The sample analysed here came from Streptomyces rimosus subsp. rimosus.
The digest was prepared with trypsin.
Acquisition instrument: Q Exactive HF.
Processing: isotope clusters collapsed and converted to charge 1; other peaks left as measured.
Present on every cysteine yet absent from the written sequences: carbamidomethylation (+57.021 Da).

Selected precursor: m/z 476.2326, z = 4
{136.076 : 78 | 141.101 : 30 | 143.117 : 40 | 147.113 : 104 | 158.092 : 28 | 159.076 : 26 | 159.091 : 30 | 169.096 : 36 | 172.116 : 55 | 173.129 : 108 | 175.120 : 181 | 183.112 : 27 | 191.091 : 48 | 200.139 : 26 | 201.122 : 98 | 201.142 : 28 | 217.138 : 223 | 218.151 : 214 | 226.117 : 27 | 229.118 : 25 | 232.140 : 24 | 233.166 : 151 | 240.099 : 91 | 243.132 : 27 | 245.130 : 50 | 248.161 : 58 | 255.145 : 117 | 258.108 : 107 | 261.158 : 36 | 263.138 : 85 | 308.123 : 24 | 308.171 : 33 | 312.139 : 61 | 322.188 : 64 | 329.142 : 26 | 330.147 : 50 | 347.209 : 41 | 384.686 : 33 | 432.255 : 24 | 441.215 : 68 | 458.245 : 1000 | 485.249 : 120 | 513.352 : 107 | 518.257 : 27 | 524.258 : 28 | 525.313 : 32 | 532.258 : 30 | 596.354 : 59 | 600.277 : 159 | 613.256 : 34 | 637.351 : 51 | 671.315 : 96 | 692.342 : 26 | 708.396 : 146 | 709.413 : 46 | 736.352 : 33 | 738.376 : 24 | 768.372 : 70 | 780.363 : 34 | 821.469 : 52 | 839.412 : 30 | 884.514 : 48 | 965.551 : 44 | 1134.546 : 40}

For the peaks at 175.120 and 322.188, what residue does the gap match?
Gap 147.068: phenylalanine (F), residue mass 147.068.

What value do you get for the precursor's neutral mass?
1900.901 Da, the result of (m/z minus 1.00728) times 4.

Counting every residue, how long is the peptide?
Its length is 16 residues.

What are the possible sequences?
IGHFSHTPWAPADYFR (99%)

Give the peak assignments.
{"y1": 175.120, "y2": 322.188, "y3": 485.249, "y3²⁺": 243.132, "y4": 600.277, "y5": 671.315, "y6": 768.372, "y6²⁺": 384.686, "y7": 839.412, "b3": 308.171, "b9²⁺": 532.258, "b10": 1134.546, "y1-NH3": 158.092, "b5-H2O": 524.258, "a2": 143.117, "Y immonium": 136.076, "W immonium": 159.091}

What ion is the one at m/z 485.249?
The annotation at m/z 485.249 is y3, which stands for the last 3 residues (YFR), charge 1+.

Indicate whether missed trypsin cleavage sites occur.
Count: 0.

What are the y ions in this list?
y1, y2, y3, y4, y5, y6 and y7.